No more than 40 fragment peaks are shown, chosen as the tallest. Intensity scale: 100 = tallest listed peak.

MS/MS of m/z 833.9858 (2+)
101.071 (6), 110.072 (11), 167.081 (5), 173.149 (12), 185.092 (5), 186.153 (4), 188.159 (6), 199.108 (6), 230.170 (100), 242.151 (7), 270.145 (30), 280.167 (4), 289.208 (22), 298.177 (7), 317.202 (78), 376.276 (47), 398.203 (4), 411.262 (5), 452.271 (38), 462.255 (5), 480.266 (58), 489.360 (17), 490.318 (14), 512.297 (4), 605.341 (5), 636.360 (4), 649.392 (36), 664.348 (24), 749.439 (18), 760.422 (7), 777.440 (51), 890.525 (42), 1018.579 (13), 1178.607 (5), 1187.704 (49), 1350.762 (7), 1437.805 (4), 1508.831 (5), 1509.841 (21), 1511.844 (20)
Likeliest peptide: [TMT6plex]-SYPSLLQC[Carbamidomethyl]LK[TMT6plex] (confidence 99%)
Calculated mass: 1665.9530 Da; Precursor mass error: +2.5 ppm; Matched intensity: 82%; Bond coverage: 8 of 9; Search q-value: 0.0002; Protein match: Trypsin (P00761); Species: Sus scrofa
Peak annotations: 101.071 is Imm-Q, 167.081 is internal PS-H2O, 185.092 is internal PS, 230.170 is whole tag, 242.151 is internal LQ, 280.167 is internal PSL-H2O, 289.208 is a1, 298.177 is internal PSL, 317.202 is b1, 376.276 is y1, 411.262 is internal PSLL, 452.271 is a2, 462.255 is b2-H2O, 480.266 is b2, 489.360 is y2, 636.360 is a4, 649.392 is y3, 664.348 is b4, 749.439 is a5, 760.422 is y4-NH3, 777.440 is b5, 890.525 is b6, 1018.579 is b7, 1178.607 is b8, 1187.704 is y8, 1350.762 is y9

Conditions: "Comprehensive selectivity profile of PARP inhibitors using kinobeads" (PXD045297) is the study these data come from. Taxon: Homo sapiens. Conditions of this sample: material: lysate mix of HEK293, K-562, HepG2 cells and placenta; method: kinobeads pull-down, TMT labelled. Enzyme used for proteolysis: trypsin.